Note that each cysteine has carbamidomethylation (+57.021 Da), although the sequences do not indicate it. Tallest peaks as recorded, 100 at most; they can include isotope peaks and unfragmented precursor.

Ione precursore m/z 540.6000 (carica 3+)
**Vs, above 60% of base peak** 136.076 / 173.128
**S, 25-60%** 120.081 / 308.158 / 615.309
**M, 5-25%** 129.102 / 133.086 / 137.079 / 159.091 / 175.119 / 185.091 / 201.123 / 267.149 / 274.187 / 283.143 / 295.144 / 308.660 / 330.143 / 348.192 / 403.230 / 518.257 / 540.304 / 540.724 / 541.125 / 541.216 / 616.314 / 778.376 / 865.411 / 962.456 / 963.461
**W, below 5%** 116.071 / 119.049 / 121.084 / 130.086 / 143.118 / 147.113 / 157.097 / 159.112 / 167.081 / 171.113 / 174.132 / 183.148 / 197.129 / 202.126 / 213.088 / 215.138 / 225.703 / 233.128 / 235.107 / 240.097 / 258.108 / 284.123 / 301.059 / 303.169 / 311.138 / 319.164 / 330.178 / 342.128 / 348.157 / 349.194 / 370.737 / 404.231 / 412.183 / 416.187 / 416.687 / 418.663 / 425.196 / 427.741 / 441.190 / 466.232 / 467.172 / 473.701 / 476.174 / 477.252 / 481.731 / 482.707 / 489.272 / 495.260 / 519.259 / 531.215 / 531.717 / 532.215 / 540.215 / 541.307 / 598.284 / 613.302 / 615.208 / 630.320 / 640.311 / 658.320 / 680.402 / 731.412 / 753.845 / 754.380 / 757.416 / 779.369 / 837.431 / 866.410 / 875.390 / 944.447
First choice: SLFFYPSYPDEVR
How sure: probable, 90%
Other contenders: none close
Modifications: none | Formula: C78H106N16O22 | Mass error: +7.0 ppm | From protein: Arylsulfatase A (ARSA, P15289) | Organism: Homo sapiens | Observed mass: 1618.778 Da
Ion assignments: 120.081 = imm. F | 121.084 = imm. F isotope | 136.076 = imm. Y | 137.079 = imm. Y isotope | 157.097 = int(PS-28) | 167.081 = int(PS-18) | 173.128 = a(2) | 174.132 = a(2) isotope | 175.119 = y(1) | 185.091 = int(PS) | 201.123 = b(2) | 202.126 = b(2) isotope | 213.088 = int(PD) | 267.149 = int(FF-28) | 274.187 = y(2) | 283.143 = int(FY-28) | 295.144 = int(FF) | 308.158 = y(5)(2+) | 308.660 = y(5)(2+) isotope | 311.138 = int(FY) | 330.143 = int(YPS-18) | 330.178 = b(3)-18 | 342.128 = int(PDE) | 348.157 = int(YPS) | 348.192 = b(3) | 349.194 = b(3) isotope | 403.230 = y(3) | 404.231 = y(3) isotope | 477.252 = b(4)-18 | 481.731 = y(8)(2+) | 495.260 = b(4) | 518.257 = y(4) | 519.259 = y(4) isotope | 598.284 = y(5)-17 | 615.309 = y(5) | 616.314 = y(5) isotope | 640.311 = b(5)-18 | 658.320 = b(5) | 778.376 = y(6) | 865.411 = y(7) | 866.410 = y(7) isotope | 944.447 = y(8)-18 | 962.456 = y(8) | 963.461 = y(8) isotope

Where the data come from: Sample species: Homo sapiens. Sample details: material: urine; clinical group: healthy; extract: protein fraction (ultrafiltration retentate, digested); fraction: fraction 3-5; method: LC-MS/MS, Q Exactive. Fragmentation used: HCD.